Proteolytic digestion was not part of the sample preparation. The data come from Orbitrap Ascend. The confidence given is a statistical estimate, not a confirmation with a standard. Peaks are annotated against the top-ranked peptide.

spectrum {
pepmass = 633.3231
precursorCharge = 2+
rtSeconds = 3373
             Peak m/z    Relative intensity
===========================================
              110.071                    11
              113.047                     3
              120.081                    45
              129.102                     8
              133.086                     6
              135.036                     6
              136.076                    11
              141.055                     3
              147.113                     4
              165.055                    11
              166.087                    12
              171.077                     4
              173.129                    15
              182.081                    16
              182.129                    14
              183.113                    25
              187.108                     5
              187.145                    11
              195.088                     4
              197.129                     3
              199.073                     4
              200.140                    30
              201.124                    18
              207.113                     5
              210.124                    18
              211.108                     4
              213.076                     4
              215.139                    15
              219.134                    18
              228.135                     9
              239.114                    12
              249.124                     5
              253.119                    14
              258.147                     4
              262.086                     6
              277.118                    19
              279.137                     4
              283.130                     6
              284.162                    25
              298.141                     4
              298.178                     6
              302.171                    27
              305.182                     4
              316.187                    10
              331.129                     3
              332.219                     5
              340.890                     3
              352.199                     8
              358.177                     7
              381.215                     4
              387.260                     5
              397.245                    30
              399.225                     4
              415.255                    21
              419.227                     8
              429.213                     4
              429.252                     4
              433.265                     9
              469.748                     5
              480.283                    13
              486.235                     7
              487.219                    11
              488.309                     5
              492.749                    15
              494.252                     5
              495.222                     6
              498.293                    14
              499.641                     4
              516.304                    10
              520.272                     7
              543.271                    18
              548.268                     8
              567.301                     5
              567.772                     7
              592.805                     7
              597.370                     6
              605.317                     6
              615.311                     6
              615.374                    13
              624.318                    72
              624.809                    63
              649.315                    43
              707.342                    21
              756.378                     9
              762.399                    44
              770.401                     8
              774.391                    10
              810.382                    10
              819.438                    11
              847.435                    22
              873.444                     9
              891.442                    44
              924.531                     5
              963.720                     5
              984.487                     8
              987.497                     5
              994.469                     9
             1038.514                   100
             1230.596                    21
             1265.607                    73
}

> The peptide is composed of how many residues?
It has 11 residues.

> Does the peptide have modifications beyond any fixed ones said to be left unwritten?
No, there is none to report.

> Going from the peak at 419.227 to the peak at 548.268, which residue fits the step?
The match is glutamate (E): gap 129.041, residue mass 129.043.

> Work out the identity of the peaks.
147.113 -> y1 +K | 305.182 -> y3 +SA | 419.227 -> y4 +N | 548.268 -> y5 +E | 649.315 -> y6 +T | 762.399 -> y7 +I | 891.442 -> y8 +E | 1038.514 -> y9 +F | 228.135 -> b2 +QV | 129.102 -> y1-H2O | 201.124 -> y2-NH3 | 210.124 -> b2-H2O | 211.108 -> b2-NH3 | 358.177 -> b3-NH3 | 486.235 -> b4-H2O | 487.219 -> b4-NH3 | 200.140 -> a2 | 624.318 -> precursor-H2O²⁺ | 624.809 -> precursor-NH3²⁺ | 187.145 -> internal IT-CO | 197.129 -> internal IT-H2O | 215.139 -> internal IT | 249.124 -> internal FE-CO | 277.118 -> internal FE | 120.081 -> immonium F

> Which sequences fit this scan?
QVFEITENSAK
Reliability: 99%
Other candidates: none found

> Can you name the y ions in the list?
y1, y3, y4, y5, y6, y7, y8 and y9.

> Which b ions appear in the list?
b2.

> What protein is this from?
Collagen alpha-3(VI) chain (COL6A3, P12111), residues 2996 to 3006.